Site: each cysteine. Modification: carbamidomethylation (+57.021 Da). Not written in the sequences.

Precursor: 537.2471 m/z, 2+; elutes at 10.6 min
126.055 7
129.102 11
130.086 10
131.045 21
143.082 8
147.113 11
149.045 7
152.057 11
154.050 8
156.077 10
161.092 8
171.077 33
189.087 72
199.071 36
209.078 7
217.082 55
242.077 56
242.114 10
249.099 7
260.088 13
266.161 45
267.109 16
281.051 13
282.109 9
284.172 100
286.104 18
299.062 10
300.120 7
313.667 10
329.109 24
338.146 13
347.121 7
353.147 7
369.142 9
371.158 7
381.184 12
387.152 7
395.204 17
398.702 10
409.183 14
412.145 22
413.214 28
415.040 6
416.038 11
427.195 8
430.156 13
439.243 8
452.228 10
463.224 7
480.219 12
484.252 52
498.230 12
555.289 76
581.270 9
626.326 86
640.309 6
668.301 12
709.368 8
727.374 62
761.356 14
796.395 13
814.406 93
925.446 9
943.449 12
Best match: [+43.0058]-SESTAAAEHK
Match confidence: secure, 99%
Next best: none
Formula: C42H68N14O19
Calculated monoisotopic mass: 1072.4785 Da
Share of listed intensity explained: 78%
Bond coverage: 9 of 9
Protein's organism: Homo sapiens
Measured neutral mass: 1072.480 Da
Ion assignments:
129.102 → y1-H2O
130.086 → y1-NH3
131.045 → b1
143.082 → int AA
147.113 → y1
161.092 → int ST-CO
171.077 → int ST-H2O
189.087 → int ST
199.071 → int ES-H2O
217.082 → int ES
242.077 → b2-H2O
249.099 → int EH-H2O
260.088 → b2
266.161 → y2-H2O
267.109 → int EH
284.172 → y2
313.667 → y6++
329.109 → b3-H2O
338.146 → int AEH
347.121 → b3
395.204 → y3-H2O
398.702 → y8-H2O++
409.183 → int AAEH
413.214 → y3
430.156 → b4-H2O
463.224 → y9-H2O++
484.252 → y4
555.289 → y5
626.326 → y6
709.368 → y7-H2O
727.374 → y7
796.395 → y8-H2O
814.406 → y8
925.446 → y9-H2O
943.449 → y9

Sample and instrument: Species sampled: Homo sapiens. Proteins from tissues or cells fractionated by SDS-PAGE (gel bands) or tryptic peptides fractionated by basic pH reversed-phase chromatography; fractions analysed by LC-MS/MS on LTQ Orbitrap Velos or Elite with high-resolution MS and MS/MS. Sample details: clinical group: histologically normal; time: adult; material: monocytes; extract: basic reversed-phase peptide fractionation; method: basic reversed-phase fractionation, LTQ Orbitrap Elite; fraction: 20. Digest: trypsin. Fragmentation was carried out by HCD.